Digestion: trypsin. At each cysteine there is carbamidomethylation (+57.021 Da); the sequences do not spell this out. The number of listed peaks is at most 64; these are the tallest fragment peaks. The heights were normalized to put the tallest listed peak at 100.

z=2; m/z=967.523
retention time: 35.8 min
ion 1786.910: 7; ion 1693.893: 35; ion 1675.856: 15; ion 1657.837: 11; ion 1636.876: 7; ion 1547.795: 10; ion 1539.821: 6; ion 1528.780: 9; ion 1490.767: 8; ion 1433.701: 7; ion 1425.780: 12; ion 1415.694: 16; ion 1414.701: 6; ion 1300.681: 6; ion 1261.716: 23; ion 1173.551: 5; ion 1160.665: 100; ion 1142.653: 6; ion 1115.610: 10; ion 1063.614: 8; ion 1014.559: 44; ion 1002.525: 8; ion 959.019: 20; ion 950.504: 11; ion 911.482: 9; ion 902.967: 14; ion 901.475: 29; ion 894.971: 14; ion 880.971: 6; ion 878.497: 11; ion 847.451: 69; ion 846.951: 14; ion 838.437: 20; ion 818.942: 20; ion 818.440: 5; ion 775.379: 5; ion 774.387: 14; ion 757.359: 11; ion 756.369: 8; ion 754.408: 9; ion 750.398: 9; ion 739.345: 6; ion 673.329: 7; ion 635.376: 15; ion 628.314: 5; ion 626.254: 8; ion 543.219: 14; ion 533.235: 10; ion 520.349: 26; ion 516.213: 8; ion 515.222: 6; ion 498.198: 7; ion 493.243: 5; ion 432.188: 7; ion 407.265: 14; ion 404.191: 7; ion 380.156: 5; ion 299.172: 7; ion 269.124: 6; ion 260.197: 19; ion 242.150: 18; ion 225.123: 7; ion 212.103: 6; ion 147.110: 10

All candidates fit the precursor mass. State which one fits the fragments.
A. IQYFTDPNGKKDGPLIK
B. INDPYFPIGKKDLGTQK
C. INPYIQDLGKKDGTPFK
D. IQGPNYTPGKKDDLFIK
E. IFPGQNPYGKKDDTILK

Choose D, IQGPNYTPGKKDDLFIK. Matching the b and y ions to the spectrum gives 3 for A, 0 for B, 0 for C, 15 for D and 1 for E.

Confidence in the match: high
Marked peaks:
212.103,PN internal
225.123,b2-17
242.150,b2
260.197,y2
269.124,GPN internal
299.172,b3
407.265,y3
432.188,GPNY internal
493.243,b5-17
520.349,y4
635.376,y5
673.329,b6
750.398,y6
756.369,b7-18
757.359,b7-17
818.440,y14^2
838.437,y15-17^2
846.951,y15^2
878.497,y7
1063.614,y9
1142.653,y10-18
1160.665,y10
1261.716,y11
1414.701,b13
1675.856,y15-17